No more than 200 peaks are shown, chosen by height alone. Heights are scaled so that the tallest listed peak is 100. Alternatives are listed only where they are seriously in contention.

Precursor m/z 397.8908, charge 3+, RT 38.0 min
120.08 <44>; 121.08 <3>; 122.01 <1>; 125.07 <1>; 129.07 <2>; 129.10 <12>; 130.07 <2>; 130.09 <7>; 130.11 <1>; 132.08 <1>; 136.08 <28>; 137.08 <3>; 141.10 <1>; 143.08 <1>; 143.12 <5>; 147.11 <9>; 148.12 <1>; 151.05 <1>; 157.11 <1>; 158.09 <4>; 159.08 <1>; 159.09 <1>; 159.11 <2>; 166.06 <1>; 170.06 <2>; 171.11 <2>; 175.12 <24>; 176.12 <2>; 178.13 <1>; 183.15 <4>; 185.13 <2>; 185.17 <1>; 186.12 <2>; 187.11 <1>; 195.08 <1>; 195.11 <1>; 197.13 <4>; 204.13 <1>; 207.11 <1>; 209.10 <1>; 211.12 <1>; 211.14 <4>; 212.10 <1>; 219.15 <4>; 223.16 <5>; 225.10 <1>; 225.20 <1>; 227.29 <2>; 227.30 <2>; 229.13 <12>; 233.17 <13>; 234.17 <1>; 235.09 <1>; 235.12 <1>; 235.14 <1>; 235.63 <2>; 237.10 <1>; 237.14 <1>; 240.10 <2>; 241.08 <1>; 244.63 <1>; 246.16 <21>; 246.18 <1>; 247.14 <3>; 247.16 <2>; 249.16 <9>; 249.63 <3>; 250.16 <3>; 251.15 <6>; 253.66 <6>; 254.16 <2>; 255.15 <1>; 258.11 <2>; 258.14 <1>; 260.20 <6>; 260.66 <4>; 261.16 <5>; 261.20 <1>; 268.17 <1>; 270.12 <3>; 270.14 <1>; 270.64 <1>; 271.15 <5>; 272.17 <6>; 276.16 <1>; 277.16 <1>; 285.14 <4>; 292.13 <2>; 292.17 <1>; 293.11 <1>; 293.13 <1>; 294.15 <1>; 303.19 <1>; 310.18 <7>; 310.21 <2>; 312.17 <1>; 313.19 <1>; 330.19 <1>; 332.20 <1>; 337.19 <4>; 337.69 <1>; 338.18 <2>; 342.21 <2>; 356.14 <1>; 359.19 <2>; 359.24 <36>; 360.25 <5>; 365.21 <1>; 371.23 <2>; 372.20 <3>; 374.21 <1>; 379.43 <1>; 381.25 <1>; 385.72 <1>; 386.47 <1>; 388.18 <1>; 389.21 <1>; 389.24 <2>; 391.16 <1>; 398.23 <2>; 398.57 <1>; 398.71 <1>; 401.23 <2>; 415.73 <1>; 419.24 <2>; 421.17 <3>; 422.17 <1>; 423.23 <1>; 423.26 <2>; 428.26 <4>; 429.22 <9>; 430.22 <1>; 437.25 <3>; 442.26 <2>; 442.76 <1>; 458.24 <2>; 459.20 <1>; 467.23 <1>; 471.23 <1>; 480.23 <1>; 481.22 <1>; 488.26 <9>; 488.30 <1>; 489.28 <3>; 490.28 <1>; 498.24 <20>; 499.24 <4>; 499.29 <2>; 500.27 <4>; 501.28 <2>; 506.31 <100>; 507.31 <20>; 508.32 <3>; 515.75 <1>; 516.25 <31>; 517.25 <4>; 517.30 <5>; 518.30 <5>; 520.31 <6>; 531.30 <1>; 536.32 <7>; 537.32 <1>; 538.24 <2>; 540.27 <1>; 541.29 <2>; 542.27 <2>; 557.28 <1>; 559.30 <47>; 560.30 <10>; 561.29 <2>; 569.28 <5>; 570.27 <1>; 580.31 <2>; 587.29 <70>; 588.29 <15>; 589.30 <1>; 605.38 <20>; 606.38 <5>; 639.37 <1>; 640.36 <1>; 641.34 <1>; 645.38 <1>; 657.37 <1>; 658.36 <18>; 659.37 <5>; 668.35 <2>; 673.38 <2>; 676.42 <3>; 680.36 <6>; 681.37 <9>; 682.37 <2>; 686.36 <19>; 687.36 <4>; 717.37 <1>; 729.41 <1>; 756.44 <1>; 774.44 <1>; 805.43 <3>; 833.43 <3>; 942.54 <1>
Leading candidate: RGTGGSAVFIAR (prob. 99%)
Formula: C51H86N18O15
Monoisotopic mass: 1190.6520 Da
Mass error: -1.2 ppm
Precursor neutral mass: 1190.651 Da
Residues the ladder does not order: R1-T3
What each peak is: imm. F 120.08, imm. F iso1 121.08, internal AV-CO 143.12, y1-H2O 157.11, b3(2+) 158.09, internal GT 159.08, internal AV 171.11, y1 175.12, y1 iso1 176.12, internal IA 185.13, internal VF-CO 219.15, y2-NH3 229.13, internal FI-CO 233.17, internal FI-CO iso1 234.17, y2 246.16, internal VF 247.14, y2 iso1 247.16, b6-H2O(2+) 249.63, y4(2+) 253.66, y4(2+) iso1 254.16, internal SAV 258.14, internal FI 261.16, b7-H2O(2+) 285.14, b7(2+) 294.15, y5(2+) 303.19, internal FIA 332.20, y3-NH3 342.21, y3 359.24, y3 iso1 360.25, b4 372.20, a5 401.23, b5 429.22, b5 iso1 430.22, a6 488.26, y4-H2O 488.30, y4-NH3 489.28, y4-NH3 iso1 490.28, b6-H2O 498.24, b6-H2O iso1 499.24, b11-H2O(2+) 500.27, y4 506.31, y4 iso1 507.31, y4 iso2 508.32, b6 516.25, b6 iso1 517.25, a7 559.30, a7 iso1 560.30, b7-H2O 569.28, b7 587.29, b7 iso1 588.29, b7 iso2 589.30, y5 605.38, y5 iso1 606.38, a8 658.36, a8 iso1 659.37, b8-H2O 668.35, y6 676.42, b8 686.36, b8 iso1 687.36, a9 805.43, b9 833.43

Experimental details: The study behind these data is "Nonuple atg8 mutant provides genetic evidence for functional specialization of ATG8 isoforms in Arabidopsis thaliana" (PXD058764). The sample analysed here came from Arabidopsis thaliana. Recorded for this sample: strain: Col-0; material: seedlings, 7-day-old; extract: streptavidin pull-down of biotinylated proteins, on-bead trypsin digest. The proteins were cleaved with trypsin. Fragment spectra were generated by HCD and measured on Orbitrap Exploris 480.